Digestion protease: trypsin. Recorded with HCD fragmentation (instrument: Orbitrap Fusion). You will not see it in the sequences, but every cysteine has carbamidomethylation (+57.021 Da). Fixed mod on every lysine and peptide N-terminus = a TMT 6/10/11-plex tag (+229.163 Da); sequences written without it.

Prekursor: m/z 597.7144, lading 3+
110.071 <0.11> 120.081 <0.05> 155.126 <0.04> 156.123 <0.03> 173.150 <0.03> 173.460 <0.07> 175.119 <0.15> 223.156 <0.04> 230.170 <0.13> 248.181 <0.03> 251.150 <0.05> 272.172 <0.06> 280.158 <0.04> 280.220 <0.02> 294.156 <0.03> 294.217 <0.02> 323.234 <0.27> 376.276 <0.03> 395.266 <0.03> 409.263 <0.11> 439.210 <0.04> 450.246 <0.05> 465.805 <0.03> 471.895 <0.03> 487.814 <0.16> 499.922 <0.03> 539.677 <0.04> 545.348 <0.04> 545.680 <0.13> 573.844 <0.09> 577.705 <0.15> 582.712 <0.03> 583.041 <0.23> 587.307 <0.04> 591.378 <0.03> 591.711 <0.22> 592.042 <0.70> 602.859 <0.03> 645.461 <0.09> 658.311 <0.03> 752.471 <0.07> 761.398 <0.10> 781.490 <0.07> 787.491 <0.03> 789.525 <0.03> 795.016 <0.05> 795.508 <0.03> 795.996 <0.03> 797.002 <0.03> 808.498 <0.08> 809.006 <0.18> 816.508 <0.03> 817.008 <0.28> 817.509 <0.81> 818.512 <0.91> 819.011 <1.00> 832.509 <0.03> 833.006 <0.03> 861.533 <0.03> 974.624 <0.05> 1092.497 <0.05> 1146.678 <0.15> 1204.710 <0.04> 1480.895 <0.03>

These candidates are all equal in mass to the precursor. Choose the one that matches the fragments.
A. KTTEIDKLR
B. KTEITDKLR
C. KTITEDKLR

B, peptide KTEITDKLR.

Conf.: 99%
Matched peaks: y1 at 175.119, tag ion at 230.170, b1 2+ at 294.217, y3 2+ at 323.234, b3 2+ at 409.263, b4 2+ at 465.805, y6 2+ at 487.814, b6 2+ at 573.844, precursor-H2O 3+ at 591.711, precursor-NH3 3+ at 592.042, y8 2+ at 602.859, y3 at 645.461, b7 2+ at 752.471, a3 at 789.525, b8 2+ at 809.006, y5 at 861.533, y6 at 974.624, b6 at 1146.678, y8 at 1204.710